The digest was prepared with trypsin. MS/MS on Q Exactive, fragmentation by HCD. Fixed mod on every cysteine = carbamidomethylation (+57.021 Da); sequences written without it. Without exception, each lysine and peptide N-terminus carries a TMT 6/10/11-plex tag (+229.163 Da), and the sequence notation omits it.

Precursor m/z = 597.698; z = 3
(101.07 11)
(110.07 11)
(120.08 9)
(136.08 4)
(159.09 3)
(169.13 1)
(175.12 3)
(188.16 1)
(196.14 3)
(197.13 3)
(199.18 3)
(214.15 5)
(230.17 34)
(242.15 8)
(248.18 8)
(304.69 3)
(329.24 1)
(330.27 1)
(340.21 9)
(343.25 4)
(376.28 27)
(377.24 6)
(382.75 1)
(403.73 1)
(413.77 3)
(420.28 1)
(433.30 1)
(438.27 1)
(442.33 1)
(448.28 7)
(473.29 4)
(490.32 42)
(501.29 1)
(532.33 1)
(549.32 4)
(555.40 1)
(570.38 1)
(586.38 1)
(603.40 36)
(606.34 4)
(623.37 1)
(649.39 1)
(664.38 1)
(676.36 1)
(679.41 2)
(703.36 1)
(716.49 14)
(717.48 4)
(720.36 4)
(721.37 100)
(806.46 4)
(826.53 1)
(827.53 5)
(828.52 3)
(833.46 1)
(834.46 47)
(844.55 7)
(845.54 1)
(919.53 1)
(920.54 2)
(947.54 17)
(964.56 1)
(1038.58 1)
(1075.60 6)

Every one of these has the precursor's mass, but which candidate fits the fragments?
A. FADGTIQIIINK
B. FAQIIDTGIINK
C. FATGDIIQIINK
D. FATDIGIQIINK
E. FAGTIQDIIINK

Selected: C, FATGDIIQIINK.

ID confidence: firm
Ions assigned:
101.07: Imm-Q
120.08: Imm-F
214.15: IQ-CO internal
230.17: intact tag
242.15: IQ internal
376.28: y1
377.24: b1
420.28: a2
448.28: b2
473.29: y2-NH3
490.32: y2
549.32: b3
586.38: y3-NH3
603.40: y3
606.34: b4
703.36: b5-H2O
716.49: y4
721.37: b5
806.46: a6
827.53: y5-NH3
834.46: b6
844.55: y5
947.54: b7
1075.60: b8